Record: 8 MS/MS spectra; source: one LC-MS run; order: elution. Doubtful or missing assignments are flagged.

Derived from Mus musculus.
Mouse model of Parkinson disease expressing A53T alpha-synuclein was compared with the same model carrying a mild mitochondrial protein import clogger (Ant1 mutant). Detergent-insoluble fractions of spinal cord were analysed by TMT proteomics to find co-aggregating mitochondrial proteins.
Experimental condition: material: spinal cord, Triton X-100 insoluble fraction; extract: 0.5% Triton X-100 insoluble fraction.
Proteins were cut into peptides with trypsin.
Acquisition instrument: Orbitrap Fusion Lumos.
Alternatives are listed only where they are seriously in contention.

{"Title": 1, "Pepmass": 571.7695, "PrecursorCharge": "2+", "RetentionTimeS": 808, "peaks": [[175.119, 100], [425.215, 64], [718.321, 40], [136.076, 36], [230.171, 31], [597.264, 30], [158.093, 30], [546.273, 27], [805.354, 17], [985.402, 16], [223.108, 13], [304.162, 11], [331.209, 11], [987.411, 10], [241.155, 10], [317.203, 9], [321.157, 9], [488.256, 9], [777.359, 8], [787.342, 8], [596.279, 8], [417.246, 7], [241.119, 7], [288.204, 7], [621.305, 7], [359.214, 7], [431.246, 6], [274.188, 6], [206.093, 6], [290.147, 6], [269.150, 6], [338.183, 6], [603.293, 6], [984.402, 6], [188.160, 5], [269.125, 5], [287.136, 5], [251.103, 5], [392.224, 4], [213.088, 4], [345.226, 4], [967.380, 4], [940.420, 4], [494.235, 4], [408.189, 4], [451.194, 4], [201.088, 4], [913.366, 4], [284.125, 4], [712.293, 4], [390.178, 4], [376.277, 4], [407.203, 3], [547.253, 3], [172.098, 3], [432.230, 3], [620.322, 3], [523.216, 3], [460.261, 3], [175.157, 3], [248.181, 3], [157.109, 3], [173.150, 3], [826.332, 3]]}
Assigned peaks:
y1 +R	175.119
y2 +Y	338.183
y3 +S	425.215
y5 +GN[+0.9840]	597.264
y6 +D	712.293
y7 +N	826.332
b1 +[+229.1629]-S	317.203
b2 +N	431.246
b3 +D	546.273
b4 +G	603.293
b5 +N[+0.9840]	718.321
b6 +S	805.354
y1-H2O	157.109
y1-NH3	158.093
y2-NH3	321.157
y3-H2O	407.203
y3-NH3	408.189
y4-NH3	523.216
b6-H2O	787.342
a6	777.359
internal SY-CO	223.108
internal SY	251.103
imm(Y)	136.076
tag ion	230.171
ID: [+229.1629]-SNDGN[+0.9840]SYR
Certainty: very strong, 99%
Chemical formula: C43[13C]4H72N13[15N]O19
Matched intensity: 67%
Protein match: NADH dehydrogenase [ubiquinone] 1 alpha subcomplex subunit 10, mitochondrial (Ndufa10, Q99LC3)
Residues: 123-130
Species: Mus musculus

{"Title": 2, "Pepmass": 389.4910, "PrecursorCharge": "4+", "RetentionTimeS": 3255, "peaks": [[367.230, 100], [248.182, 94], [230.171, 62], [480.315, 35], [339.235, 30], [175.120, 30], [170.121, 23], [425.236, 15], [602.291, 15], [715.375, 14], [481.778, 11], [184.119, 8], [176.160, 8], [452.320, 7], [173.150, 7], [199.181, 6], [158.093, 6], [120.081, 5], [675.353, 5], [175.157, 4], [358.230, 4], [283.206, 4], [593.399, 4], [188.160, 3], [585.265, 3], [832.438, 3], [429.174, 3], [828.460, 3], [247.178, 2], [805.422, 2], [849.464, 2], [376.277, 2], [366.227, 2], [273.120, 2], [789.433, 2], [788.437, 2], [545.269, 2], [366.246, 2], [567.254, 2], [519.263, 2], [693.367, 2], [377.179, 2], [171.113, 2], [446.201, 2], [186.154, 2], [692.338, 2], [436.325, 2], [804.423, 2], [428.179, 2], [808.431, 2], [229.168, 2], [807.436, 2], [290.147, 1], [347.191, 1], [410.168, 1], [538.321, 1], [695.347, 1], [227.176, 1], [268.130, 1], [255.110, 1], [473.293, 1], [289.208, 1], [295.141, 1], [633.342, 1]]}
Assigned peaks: none
ID: unknown

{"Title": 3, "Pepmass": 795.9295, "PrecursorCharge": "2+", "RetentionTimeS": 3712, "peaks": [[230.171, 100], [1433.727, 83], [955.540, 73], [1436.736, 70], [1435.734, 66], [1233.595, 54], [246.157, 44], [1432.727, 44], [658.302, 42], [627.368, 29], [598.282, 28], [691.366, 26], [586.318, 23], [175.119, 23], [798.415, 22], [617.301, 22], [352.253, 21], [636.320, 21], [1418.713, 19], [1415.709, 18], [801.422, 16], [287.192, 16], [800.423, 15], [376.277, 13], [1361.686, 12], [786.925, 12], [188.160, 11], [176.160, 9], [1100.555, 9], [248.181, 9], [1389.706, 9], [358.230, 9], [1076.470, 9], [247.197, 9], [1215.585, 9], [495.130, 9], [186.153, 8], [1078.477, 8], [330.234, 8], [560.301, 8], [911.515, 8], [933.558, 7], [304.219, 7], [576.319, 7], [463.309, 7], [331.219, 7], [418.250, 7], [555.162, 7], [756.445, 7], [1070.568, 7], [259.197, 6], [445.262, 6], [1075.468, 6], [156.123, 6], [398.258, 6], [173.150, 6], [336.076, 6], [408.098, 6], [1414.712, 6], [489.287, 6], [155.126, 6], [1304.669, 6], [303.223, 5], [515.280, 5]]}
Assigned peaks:
y1 +K[+229.1629]	376.277
y2 +S	463.309
y7	933.558
y8 +D[+21.9819]	1070.568
y10 +AY	1304.669
b1 +[+229.1629]-G	287.192
b2 +A	358.230
b4 +YD[+21.9819]	658.302
b10	1215.585
a1	259.197
a2	330.234
prec-H2O^2+	786.925
tag ion	230.171
ID: [+229.1629]-GAYDAQGTLSK[+229.1629] with a sodium ion in place of a proton (+21.982 Da) (unlocalised)
Certainty: weak, 40%

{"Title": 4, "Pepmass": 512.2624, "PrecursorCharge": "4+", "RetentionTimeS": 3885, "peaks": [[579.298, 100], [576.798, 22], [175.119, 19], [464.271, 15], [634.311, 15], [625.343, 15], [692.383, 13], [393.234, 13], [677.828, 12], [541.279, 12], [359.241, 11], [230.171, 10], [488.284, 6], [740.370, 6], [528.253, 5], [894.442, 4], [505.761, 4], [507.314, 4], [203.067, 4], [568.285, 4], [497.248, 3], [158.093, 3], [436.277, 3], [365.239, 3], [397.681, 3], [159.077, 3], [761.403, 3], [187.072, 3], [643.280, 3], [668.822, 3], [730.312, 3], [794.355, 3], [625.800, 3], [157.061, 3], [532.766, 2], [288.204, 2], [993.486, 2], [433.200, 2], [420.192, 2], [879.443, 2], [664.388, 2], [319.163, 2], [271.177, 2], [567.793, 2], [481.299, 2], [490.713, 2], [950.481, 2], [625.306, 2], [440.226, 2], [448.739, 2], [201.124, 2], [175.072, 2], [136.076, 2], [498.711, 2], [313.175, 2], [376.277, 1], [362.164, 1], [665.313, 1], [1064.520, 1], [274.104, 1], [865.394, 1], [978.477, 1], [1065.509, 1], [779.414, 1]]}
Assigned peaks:
y1 +R	175.119
y2 +L	288.204
y3 +A	359.241
y4 +E	488.284
y5 +H	625.343
y5^2+	313.175
y6 +N[+0.9840]	740.370
y7^2+ +R	448.739
y8^2+ +N	505.761
y9^2+ +A	541.279
y10^2+ +A	576.798
y11^2+ +D	634.311
y12^2+ +S	677.828
y14^3+ +DL	528.253
b1 +[+229.1629]-Y	393.234
b2 +A	464.271
b3 +D	579.298
b4 +L	692.383
b5 +S	779.414
b6 +D	894.442
y1-NH3	158.093
y2-NH3	271.177
y7-NH3	879.443
y7-NH3^2+	440.226
y8-NH3	993.486
y8-NH3^2+	497.248
y9-NH3	1064.520
y9-NH3^2+	532.766
y10-H2O^2+	567.793
y10-NH3^2+	568.285
y11-H2O^2+	625.306
y11-NH3^2+	625.800
y12-H2O^2+	668.822
b5-H2O	761.403
a1	365.239
a2	436.277
a4	664.388
internal AD-CO	159.077
internal SD-CO	175.072
internal AD	187.072
internal LS	201.124
internal SD	203.067
internal SDA	274.104
imm(Y)	136.076
tag ion	230.171
ID: [+229.1629]-YADLSDAANRN[+0.9840]HEALR
Certainty: strong, 95%
Chemical formula: C83[13C]4H137N26[15N]O30
Matched intensity: 90%
Protein match: Peripherin (Prph, P15331)
Residues: 295-310
Species: Mus musculus

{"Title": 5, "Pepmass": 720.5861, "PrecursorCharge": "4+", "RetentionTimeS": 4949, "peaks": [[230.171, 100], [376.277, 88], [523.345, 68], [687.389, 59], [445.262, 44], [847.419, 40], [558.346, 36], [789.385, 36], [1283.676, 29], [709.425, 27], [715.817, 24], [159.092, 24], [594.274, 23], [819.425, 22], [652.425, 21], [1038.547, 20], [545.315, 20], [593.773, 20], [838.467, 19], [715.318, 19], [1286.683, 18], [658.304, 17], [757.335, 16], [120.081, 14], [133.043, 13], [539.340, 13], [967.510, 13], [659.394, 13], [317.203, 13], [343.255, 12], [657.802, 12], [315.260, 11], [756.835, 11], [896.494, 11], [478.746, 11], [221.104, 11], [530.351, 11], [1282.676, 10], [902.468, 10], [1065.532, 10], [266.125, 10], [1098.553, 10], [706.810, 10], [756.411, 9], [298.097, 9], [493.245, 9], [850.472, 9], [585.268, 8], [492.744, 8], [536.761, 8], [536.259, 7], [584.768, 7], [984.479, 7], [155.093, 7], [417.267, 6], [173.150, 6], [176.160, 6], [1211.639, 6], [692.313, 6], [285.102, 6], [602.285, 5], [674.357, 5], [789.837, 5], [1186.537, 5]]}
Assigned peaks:
y1 +K[+229.1629]	376.277
y2 +F	523.345
y3 +W	709.425
y4 +E	838.467
y5 +E	967.510
y6 +A	1038.547
b1 +[+229.1629]-S	317.203
b2 +Q	445.262
b3 +L	558.346
b4 +E	687.389
b5 +C[+57.0215]	847.419
b6 +H	984.479
b6^2+	492.744
b7^2+ +S	536.259
b8 +D	1186.537
b8^2+	593.773
b9^2+ +Q	657.802
b10^2+ +N[+0.9840]	715.318
b8-H2O^2+	584.768
a2	417.267
a3	530.351
a4	659.394
a5	819.425
internal HQ	266.125
internal M[+15.9949]H	285.102
internal C[+57.0215]H	298.097
imm(F)	120.081
imm(C(cam))	133.043
imm(W)	159.092
tag ion	230.171
b6^2+ 13C	493.245
b7^2+ 13C	536.761
b8-H2O^2+ 13C	585.268
b8^2+ 13C	594.274
b9^2+ 13C	658.304
b10^2+ 13C	715.817
ID: [+229.1629]-SQLEC[+57.0215]HSDQN[+0.9840]M[+15.9949]HQAEEWFK[+229.1629]
Certainty: strong, 90%
Also possible: [+229.1629]-SQLEC[+57.0215]HSDQ[+0.9840]NM[+15.9949]HQAEEWFK[+229.1629] (very weak, 5%)
Positional isomers that this scan does not fully resolve.
Chemical formula: C117[13C]8H185N31[15N]2O41S2
Matched intensity: 71%
Protein match: Neurofilament medium polypeptide (Nefm, P08553)
Residues: 273-291
Species: Mus musculus

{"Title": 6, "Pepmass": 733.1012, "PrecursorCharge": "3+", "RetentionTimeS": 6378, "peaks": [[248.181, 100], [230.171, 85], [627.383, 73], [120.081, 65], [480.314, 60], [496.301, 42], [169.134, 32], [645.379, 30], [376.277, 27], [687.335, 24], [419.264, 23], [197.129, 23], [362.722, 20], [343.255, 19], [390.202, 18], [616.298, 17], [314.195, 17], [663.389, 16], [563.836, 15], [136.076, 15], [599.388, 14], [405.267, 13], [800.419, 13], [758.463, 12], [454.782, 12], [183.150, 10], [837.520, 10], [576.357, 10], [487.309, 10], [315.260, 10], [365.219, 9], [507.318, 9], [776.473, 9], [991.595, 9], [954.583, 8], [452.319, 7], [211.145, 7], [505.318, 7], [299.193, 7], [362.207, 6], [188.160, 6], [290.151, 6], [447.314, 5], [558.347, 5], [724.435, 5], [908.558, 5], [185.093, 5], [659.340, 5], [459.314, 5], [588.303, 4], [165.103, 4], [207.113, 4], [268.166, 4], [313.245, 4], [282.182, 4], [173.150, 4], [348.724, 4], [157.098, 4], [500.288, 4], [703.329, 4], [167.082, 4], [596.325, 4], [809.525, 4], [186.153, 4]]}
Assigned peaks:
y1 +K[+229.1629]	376.277
y2 +E	505.318
y3 +A	576.357
y4 +S	663.389
y5 +I	776.473
b1 +[+229.1629]-I	343.255
b2 +H	480.314
b3 +F	627.383
b3^2+	314.195
b4 +P	724.435
b4^2+	362.722
b5 +L	837.520
b5^2+	419.264
b6 +A	908.558
b6^2+	454.782
b7 +T[-18.0106]	991.595
b7^2+	496.301
y2-H2O	487.309
y3-H2O	558.347
y4-H2O	645.379
y5-H2O	758.463
y7-H2O	954.583
a1	315.260
a2	452.319
a3	599.388
a5	809.525
internal PV-CO	169.134
internal PL-CO	183.150
internal PV	197.129
internal PL	211.145
internal LAT[-18.0106]	268.166
internal PLA	282.182
internal PLAT[-18.0106]	365.219
imm(F)	120.081
imm(Y)	136.076
tag ion	230.171
ID: [+229.1629]-IHFPLAT[-18.0106]YAPVISAEK[+229.1629]
Certainty: weak, 55%
Also possible: [+229.1629]-IHFPLATYAPVIS[-18.0106]AEK[+229.1629] (very weak, 35%)
Positional isomers that this scan does not fully resolve.

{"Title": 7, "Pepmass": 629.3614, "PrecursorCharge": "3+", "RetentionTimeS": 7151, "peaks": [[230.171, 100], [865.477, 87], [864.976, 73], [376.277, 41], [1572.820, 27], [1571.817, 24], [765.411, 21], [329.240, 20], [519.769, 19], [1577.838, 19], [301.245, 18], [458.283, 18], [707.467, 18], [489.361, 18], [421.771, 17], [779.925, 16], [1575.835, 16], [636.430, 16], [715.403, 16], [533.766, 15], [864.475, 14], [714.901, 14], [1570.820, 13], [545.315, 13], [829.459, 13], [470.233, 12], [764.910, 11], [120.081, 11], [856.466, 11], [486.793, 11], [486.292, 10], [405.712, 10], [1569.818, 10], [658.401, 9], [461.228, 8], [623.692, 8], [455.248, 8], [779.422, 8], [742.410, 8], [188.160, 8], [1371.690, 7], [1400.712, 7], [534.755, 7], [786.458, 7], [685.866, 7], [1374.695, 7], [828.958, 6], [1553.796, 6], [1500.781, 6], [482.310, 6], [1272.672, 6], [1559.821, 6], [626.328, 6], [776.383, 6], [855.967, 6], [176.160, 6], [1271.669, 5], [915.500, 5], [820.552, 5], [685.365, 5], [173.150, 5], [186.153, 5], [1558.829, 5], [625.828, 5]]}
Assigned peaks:
y1 +K[+229.1629]	376.277
y2 +L	489.361
y3 +F	636.430
y4 +A	707.467
y5 +I	820.552
y6^2+ +E[+21.9819]	486.292
y10^2+	714.901
y11^2+ +E	779.422
b1 +[+229.1629]-V	329.240
b2 +E	458.283
b3 +S	545.315
b4 +L	658.401
b5 +Q	786.458
b6 +E	915.500
a1	301.245
prec-NH3^3+	623.692
imm(F)	120.081
tag ion	230.171
y6^2+ 13C	486.793
y10^2+ 13C	715.403
ID: [+229.1629]-VESLQEEIAFLK[+229.1629] + a sodium ion in place of a proton (+21.982 Da) (site open)
Certainty: strong, 90%
Protein match: Vimentin (Vim, P20152)
Residues: 224-235
Species: Mus musculus

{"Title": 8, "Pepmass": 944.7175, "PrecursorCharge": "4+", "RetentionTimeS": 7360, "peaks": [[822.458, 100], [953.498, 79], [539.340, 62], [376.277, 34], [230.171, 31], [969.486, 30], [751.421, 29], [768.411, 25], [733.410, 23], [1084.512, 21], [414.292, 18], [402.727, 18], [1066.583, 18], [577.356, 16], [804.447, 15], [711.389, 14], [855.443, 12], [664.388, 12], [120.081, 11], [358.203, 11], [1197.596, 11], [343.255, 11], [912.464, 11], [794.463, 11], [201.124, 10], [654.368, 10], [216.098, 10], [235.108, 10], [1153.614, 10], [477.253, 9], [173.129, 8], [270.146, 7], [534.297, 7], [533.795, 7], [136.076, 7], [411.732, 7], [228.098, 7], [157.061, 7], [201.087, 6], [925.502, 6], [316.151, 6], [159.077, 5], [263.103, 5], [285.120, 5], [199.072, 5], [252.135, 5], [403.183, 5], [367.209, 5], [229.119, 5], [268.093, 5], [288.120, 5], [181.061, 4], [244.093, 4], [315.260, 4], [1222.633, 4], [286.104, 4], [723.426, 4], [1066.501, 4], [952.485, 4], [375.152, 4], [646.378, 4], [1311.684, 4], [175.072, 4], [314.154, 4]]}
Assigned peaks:
y1 +K[+229.1629]	376.277
y2 +Y	539.340
y3 +D	654.368
y4 +G	711.389
y5 +G	768.411
y6 +S	855.443
y7 +G	912.464
y8 +G	969.486
y9 +N[+0.9840]	1084.512
y10 +L	1197.596
b1 +[+229.1629]-L	343.255
b2 +A	414.292
b3 +Y	577.356
b4 +S	664.388
b5 +S	751.421
b6 +A	822.458
b7 +M	953.498
b8 +L	1066.583
b9 +S	1153.614
b11 +SA	1311.684
y9-H2O	1066.501
b4-H2O	646.378
b5-H2O	733.410
b6-H2O	804.447
b10-H2O	1222.633
a1	315.260
a5	723.426
a6	794.463
a7	925.502
internal SS-H2O	157.061
internal SA	159.077
internal LS-CO	173.129
internal SS	175.072
internal AE	201.087
internal LS	201.124
internal SQ	216.098
internal LD	229.119
internal AY	235.108
internal DF	263.103
internal SAE	288.120
internal SLD	316.151
internal SSAE	375.152
internal SSLD	403.183
imm(F)	120.081
imm(Y)	136.076
tag ion	230.171
ID: [+229.1629]-LAYSSAMLSSAESSLDFSQSSSLLN[+0.9840]GGSGGDYK[+229.1629]
Certainty: strong, 90%
Chemical formula: C156[13C]8H257N37[15N]2O60S
Matched intensity: 86%
Protein match: Neurofilament medium polypeptide (Nefm, P08553)
Residues: 61-93
Species: Mus musculus